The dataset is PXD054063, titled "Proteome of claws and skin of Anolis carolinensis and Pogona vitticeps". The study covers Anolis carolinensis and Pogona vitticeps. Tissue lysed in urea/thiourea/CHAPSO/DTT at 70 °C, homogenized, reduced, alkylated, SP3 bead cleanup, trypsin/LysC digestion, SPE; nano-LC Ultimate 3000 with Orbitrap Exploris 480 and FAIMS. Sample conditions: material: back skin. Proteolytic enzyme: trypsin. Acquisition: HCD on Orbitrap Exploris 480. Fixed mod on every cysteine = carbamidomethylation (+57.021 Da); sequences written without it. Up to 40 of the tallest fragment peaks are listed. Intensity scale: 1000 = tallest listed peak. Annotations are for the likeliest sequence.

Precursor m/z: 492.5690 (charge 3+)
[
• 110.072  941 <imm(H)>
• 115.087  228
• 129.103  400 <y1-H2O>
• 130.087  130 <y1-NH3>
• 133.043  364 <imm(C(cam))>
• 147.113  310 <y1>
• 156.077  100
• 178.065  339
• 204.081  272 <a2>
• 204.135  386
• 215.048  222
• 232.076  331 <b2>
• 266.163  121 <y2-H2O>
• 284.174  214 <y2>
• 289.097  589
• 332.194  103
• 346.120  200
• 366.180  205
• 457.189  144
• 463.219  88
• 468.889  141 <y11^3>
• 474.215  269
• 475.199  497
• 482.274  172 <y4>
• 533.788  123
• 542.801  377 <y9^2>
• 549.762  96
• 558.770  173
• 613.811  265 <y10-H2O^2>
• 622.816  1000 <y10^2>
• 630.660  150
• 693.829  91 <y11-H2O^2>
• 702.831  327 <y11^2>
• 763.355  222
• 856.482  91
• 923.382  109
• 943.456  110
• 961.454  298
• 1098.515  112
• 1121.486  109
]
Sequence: ACCFARVEPTHK
Confidence in the match: confident, 99%
Formula: C62H98N20O18S2 | Calculated monoisotopic mass: 1474.6809 Da | Precursor mass error: +2.9 ppm | Intensity explained: 52% | Observed mass: 1474.685 Da